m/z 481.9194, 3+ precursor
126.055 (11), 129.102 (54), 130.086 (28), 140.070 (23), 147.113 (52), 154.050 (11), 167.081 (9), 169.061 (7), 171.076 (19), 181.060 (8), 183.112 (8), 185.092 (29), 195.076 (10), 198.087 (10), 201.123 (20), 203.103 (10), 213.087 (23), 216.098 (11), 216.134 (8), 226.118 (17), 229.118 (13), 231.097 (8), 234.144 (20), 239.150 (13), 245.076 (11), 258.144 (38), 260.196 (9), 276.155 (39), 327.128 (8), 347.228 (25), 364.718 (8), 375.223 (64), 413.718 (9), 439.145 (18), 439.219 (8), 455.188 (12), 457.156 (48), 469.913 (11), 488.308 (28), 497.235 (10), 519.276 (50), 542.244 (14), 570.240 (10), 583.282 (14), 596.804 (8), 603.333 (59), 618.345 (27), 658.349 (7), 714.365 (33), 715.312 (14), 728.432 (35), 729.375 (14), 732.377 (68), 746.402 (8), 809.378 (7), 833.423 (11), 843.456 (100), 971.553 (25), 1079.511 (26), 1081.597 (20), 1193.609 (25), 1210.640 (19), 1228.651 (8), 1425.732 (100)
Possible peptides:
- QSEQKPQVGDLSK (confident, 99%)
Mods: none | Formula: C60H102N18O23 | Error: -0.1 ppm | Intensity explained: 40% | Order taken from the database: E3-Q4, G9-D10
Fragment annotation:
ion	m/z
y8	843.456
y1-H2O	129.102
y1	147.113
y5	519.276
y1-NH3	130.086
y6	618.345
b10-H2O	1079.511
y3	347.228
y9	971.553
y2	234.144
y10-H2O	1081.597
y11-H2O	1210.640
y7-NH3	729.375
b5-H2O	583.282
b4-H2O	455.188
b2	216.098
internal PQVGD	497.235
b2-H2O	198.087
y8-NH3^2+	413.718
b3-H2O	327.128
y2-H2O	216.134
y7	746.402
b11-H2O^2+	596.804
y11	1228.651
y12^2+	658.349
b7-NH3	809.378

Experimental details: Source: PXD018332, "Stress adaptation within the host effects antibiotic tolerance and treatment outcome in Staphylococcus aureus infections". This one is from Staphylococcus aureus. The protease used was trypsin. Analysis was carried out on Q Exactive.